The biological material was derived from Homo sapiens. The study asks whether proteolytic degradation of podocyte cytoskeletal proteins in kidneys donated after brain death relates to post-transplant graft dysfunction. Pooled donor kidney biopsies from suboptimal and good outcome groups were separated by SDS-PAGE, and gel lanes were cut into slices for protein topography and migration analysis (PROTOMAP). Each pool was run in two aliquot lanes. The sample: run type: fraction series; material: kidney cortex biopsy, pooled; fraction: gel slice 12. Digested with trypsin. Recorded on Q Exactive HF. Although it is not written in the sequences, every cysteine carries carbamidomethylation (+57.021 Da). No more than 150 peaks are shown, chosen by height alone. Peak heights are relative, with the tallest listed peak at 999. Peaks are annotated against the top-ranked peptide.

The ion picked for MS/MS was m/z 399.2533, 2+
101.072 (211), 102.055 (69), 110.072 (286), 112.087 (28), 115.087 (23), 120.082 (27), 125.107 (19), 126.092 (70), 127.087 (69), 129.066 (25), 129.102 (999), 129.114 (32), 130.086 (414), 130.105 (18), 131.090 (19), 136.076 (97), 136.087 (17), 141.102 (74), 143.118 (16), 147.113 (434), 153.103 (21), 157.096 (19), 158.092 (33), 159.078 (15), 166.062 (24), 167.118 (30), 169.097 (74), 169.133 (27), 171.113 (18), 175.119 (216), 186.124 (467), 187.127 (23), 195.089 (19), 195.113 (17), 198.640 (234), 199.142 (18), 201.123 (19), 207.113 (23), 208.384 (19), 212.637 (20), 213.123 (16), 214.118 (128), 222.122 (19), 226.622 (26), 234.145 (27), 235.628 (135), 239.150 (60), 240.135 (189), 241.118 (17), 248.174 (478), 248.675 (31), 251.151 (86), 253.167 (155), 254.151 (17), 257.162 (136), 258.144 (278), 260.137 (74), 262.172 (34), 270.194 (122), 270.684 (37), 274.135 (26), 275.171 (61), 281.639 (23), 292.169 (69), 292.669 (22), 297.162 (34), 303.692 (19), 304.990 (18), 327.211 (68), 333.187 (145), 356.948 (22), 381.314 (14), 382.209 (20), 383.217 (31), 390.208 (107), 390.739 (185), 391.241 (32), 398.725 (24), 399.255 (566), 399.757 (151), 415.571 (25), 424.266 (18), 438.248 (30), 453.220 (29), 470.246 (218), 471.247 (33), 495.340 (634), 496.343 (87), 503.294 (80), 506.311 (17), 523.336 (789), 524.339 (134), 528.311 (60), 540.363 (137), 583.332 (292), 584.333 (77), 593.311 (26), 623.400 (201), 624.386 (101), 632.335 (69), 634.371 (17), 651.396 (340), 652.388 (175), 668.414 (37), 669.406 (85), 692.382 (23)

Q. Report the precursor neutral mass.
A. Neutral mass: 796.492 Da; formula: (m/z − 1.00728) × 2.

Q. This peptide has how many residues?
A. 7 residues.

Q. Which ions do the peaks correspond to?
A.
mz,ion
147.113,y1
275.171,y2
528.311,y5
270.194,b2
327.211,b3
424.266,b4
212.637,b4^2+
523.336,b5
262.172,b5^2+
651.396,b6
129.102,y1-18
130.086,y1-17
257.162,y2-18
258.144,y2-17
253.167,b2-17
506.311,b5-17
634.371,b6-17
495.340,a5
623.400,a6
390.739,p-17^2+
399.255,p^2+
254.151,int. GPV
382.209,int. GPVQ
101.072,Q immonium
112.087,R-17 immonium
129.114,R immonium
130.105,y1-18 iso1
131.090,y1-17 iso1
391.241,p-17^2+ iso1
399.757,p^2+ iso1
496.343,a5 iso1
524.339,b5 iso1

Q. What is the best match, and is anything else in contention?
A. LRGPVQK (prob. 90%)

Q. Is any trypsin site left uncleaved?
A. Missed sites: 1, after R2.

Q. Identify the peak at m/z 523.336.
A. Peak at m/z 523.336, assigned b5: the first 5 residues (LRGPV), charge 1+.